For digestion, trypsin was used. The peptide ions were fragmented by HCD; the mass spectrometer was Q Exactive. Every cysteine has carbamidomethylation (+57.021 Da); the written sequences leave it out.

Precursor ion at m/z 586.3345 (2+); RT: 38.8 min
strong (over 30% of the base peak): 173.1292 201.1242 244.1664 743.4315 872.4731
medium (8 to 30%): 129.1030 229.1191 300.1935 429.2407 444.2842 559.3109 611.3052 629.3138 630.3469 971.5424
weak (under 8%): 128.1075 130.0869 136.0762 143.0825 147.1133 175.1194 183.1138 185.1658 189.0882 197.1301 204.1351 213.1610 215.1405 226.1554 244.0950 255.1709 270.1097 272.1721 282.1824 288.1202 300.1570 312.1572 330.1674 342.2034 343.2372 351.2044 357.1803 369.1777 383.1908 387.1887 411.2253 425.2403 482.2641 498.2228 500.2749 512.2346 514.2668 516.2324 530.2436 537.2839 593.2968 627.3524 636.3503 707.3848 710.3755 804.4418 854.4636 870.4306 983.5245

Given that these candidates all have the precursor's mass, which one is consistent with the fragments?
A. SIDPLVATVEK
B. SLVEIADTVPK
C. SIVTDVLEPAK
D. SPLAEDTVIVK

The answer is SLVEIADTVPK, option B. Count the b and y ions that match: 3 for A, 12 for B, 5 for C and 1 for D.

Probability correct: 0.99
Fragment matches:
129.1030,y1-H2O
130.0869,y1-NH3
147.1133,y1
173.1292,a2
183.1138,b2-H2O
185.1658,int. LV-CO
197.1301,int. VP
201.1242,b2
213.1610,int. LV
226.1554,y2-H2O
229.1191,int. VE
244.1664,y2
270.1097,int. ADT-H2O
282.1824,b3-H2O
288.1202,int. ADT
300.1570,int. IAD
300.1935,b3
342.2034,int. LVE
343.2372,y3
387.1887,int. ADTV
411.2253,b4-H2O
429.2407,b4
444.2842,y4
559.3109,y5
630.3469,y6
710.3755,b7-H2O
743.4315,y7
854.4636,y8-H2O
872.4731,y8
971.5424,y9